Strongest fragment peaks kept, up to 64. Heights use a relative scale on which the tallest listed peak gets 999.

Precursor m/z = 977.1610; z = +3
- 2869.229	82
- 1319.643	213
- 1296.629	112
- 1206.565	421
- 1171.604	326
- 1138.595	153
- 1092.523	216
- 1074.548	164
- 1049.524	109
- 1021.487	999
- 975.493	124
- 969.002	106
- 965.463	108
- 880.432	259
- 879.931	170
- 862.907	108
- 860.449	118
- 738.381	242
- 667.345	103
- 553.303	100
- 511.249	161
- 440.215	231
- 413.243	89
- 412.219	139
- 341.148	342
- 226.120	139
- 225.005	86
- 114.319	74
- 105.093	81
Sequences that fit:
* ALLDQGYVDPVPQDVLNAPTMDTMLGR, 90%
PTMs: none
Molecular formula: C127H205N33O42S2
Protein: C-terminal-processing peptidase S41A (DEACI_0225, A0A8S0W684)
Order taken from the database: A1-D4, Q5-V8, P10-V11, P12-V15, P19-R27
Assigned peaks:
226.12 → internal PQ
341.15 → internal PQD
413.24 → b4
440.22 → internal VPQD
511.25 → y9++
553.30 → internal PQDVL
667.35 → internal PQDVLN
860.45 → b8
879.93 → y16++
880.43 → y16++ isotope
969.00 → y18-H2O++
975.49 → b9
1021.49 → y9
1092.52 → y10
1171.60 → b11
1206.57 → y11
1319.64 → y12

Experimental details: In terms of species, the sample is from Acididesulfobacillus acetoxydans. Recorded for this sample: strain: DSM 29876; material: cells; medium: anoxic basal medium with glycerol and yeast extract; time: mid-exponential phase; treatment: nitrate as electron acceptor (20 mM nitrate). Digest: trypsin. The fragmentation method was HCD, and the measurements were made on Orbitrap Exploris 480.